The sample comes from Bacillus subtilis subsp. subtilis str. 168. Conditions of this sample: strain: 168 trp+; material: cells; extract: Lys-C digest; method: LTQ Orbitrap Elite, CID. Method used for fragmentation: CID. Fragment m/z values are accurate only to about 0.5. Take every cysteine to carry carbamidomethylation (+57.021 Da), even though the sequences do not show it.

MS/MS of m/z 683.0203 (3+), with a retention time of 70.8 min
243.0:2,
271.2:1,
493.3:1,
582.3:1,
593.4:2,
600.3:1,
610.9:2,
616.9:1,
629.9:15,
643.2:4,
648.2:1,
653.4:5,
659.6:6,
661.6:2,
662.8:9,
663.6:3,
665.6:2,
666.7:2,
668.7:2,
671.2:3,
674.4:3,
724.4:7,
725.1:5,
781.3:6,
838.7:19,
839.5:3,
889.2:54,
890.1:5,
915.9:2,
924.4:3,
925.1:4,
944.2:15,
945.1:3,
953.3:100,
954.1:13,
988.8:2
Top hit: AAGATDIYAVELSPERQQK
Certainty: 0.99
Chemical formula: C88H143N25O31
Calculated mass: 2046.0382 Da
Share of listed intensity explained: 74%
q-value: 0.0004
Source protein: (R,R)-butanediol dehydrogenase (bdhA, O34788)
Position in protein: 190-208
Order taken from the database: D6-I7, A9-K19
Explained peaks: 643.2 = y11^2, 724.4 = y12^2, 838.7 = y14^2, 889.2 = y15^2, 924.4 = y16^2, 953.3 = y17^2, 988.8 = y18^2, 659.6 = y18^3, 271.2 = b4, 600.3 = b7, 944.2 = y17-H2O^2, 629.9 = y17-H2O^3